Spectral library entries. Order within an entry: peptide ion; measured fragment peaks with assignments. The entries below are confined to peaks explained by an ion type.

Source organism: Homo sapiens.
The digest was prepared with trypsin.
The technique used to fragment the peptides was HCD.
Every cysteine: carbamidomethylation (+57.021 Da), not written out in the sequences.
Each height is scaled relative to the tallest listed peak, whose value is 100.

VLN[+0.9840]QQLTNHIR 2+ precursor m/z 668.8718
110.071 ... 26.53 = immonium H; 158.093 ... 7.73 = y1-NH3; 175.119 ... 57.86 = y1; 185.165 ... 83.60 = a2;
197.129 ... 5.82 = int(LT-H2O); 198.088 ... 6.98 = int(TN-H2O); 201.124 ... 4.42 = int(LN[+0.9840]-CO); 213.160 ... 40.30 = b2;
215.140 ... 4.67 = int(LT); 216.098 ... 13.21 = int(TN); 229.119 ... 5.68 = int(LN[+0.9840]); 242.151 ... 4.54 = int(QL);
244.093 ... 34.50 = int(N[+0.9840]Q); 251.150 ... 7.49 = int(HI); 257.124 ... 5.27 = int(QQ); 288.203 ... 23.42 = y2;
328.187 ... 8.87 = b3; 357.177 ... 9.74 = int(LN[+0.9840]Q); 372.152 ... 16.37 = int(N[+0.9840]QQ); 408.235 ... 4.79 = y3-NH3;
425.263 ... 24.97 = y3; 432.246 ... 8.37 = y7-H2O(2+); 432.738 ... 9.76 = y7-NH3(2+); 456.245 ... 4.97 = b4;
485.236 ... 8.47 = int(LN[+0.9840]QQ); 496.275 ... 13.08 = y8-H2O(2+); 496.769 ... 15.27 = y8-NH3(2+); 522.280 ... 7.35 = y4-NH3;
539.306 ... 22.65 = y4; 554.280 ... 7.09 = y9-NH3(2+); 562.794 ... 17.75 = y9(2+); 619.334 ... 8.37 = y10(2+);
623.328 ... 9.53 = y5-NH3; 640.353 ... 86.88 = y5; 736.410 ... 7.89 = y6-NH3; 753.438 ... 71.72 = y6;
863.486 ... 6.88 = y7-H2O; 864.470 ... 20.97 = y7-NH3; 881.497 ... 82.64 = y7; 992.528 ... 20.05 = y8-NH3;
1009.555 ... 30.32 = y8; 1106.571 ... 5.82 = y9-H2O; 1107.556 ... 22.95 = y9-NH3; 1124.582 ... 100.00 = y9;
1237.668 ... 8.33 = y10
Confidence: confident

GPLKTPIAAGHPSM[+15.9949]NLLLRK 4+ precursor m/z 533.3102
110.071 ... 49.73 = immonium H; 127.086 ... 31.91 = a2; 129.102 ... 100.00 = y1-H2O; 147.112 ... 8.03 = y1;
155.081 ... 32.15 = b2; 266.123 ... 9.33 = int(AGH); 268.163 ... 11.57 = b3; 288.678 ... 10.42 = b6-H2O(2+);
297.682 ... 34.20 = b6(2+); 303.213 ... 6.37 = y2; 337.159 ... 23.41 = int(AAGH); 396.260 ... 14.53 = b4;
416.296 ... 39.40 = y3; 497.308 ... 32.96 = b5; 512.316 ... 14.67 = y9-CH4SO(2+); 517.311 ... 9.34 = parent-CH4SO(4+);
517.559 ... 12.90 = parent-CH4SO(4+) 13C; 517.811 ... 11.19 = parent-CH4SO(4+) 13C2; 529.379 ... 69.19 = y4; 544.316 ... 34.72 = y9(2+);
594.359 ... 20.87 = b6; 609.360 ... 7.21 = y11-CH4SO(2+); 641.352 ... 14.10 = y11(2+); 642.463 ... 6.96 = y5;
644.875 ... 7.41 = y12-CH4SO(2+); 676.874 ... 18.49 = y12(2+); 680.392 ... 32.10 = y13-CH4SO(2+); 687.860 ... 8.01 = b14(2+);
688.356 ... 8.30 = b14(2+) 13C; 703.882 ... 9.69 = y13-NH3(2+); 712.392 ... 69.34 = y13(2+); 744.880 ... 36.28 = b15(2+);
745.382 ... 37.77 = b15(2+) 13C; 768.940 ... 9.20 = y14(2+); 778.481 ... 9.54 = b8; 817.466 ... 11.41 = y15(2+);
906.540 ... 10.81 = b10; 1023.627 ... 23.82 = y9-CH4SO; 1087.621 ... 25.68 = y9
Confidence: confident

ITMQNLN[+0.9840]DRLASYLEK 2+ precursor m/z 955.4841
101.072 ... 14.48 = immonium Q; 104.053 ... 20.87 = immonium M; 129.103 ... 33.68 = y1-H2O; 130.087 ... 24.59 = y1-NH3;
136.076 ... 24.27 = immonium Y; 147.113 ... 46.08 = y1; 187.145 ... 23.58 = a2; 197.129 ... 18.93 = b2-H2O;
205.101 ... 6.97 = int(TM-CO); 215.139 ... 30.58 = b2; 233.096 ... 6.07 = int(TM); 243.110 ... 14.78 = int(QN);
243.134 ... 6.65 = int(LE); 258.145 ... 42.57 = y2-H2O; 260.107 ... 20.53 = int(MQ); 276.156 ... 37.62 = y2;
328.169 ... 17.42 = b3-H2O; 356.194 ... 7.71 = int(QNL); 361.154 ... 9.42 = int(TMQ); 374.149 ... 11.94 = int(MQN);
389.240 ... 23.00 = y3; 471.221 ... 6.22 = int(QNLN[+0.9840]); 474.239 ... 8.57 = b4; 547.796 ... 14.01 = y9(2+);
552.304 ... 13.92 = y4; 571.258 ... 8.91 = b5-NH3; 588.281 ... 17.75 = b5; 639.335 ... 19.00 = y5;
670.836 ... 8.99 = b12-H2O(2+); 684.341 ... 6.26 = b6-NH3; 701.369 ... 11.82 = b6; 710.370 ... 11.16 = y6;
752.865 ... 6.00 = b13-NH3(2+); 782.901 ... 6.76 = y13(2+); 783.403 ... 12.26 = y13(2+) 13C; 816.393 ... 14.92 = b7;
848.424 ... 28.40 = y14(2+); 898.945 ... 26.70 = y15(2+); 946.486 ... 12.24 = parent-H2O(2+); 946.979 ... 22.44 = parent-NH3(2+);
979.559 ... 27.52 = y8; 1076.571 ... 5.81 = y9-H2O; 1087.516 ... 6.91 = b9; 1094.585 ... 100.00 = y9;
1191.604 ... 9.64 = y10-H2O; 1192.596 ... 10.74 = y10-NH3; 1209.613 ... 72.39 = y10; 1271.642 ... 12.54 = b11;
1305.678 ... 10.19 = y11-NH3; 1322.695 ... 21.12 = y11; 1341.658 ... 6.31 = b12-NH3; 1358.676 ... 12.38 = b12;
1418.717 ... 7.65 = y12-H2O; 1436.740 ... 27.35 = y12; 1493.742 ... 12.47 = a13; 1521.737 ... 22.31 = b13;
1547.769 ... 9.22 = y13-NH3; 1564.795 ... 9.71 = y13; 1606.821 ... 11.49 = a14; 1634.825 ... 22.55 = b14;
1763.864 ... 13.94 = b15
Confidence: fairly confident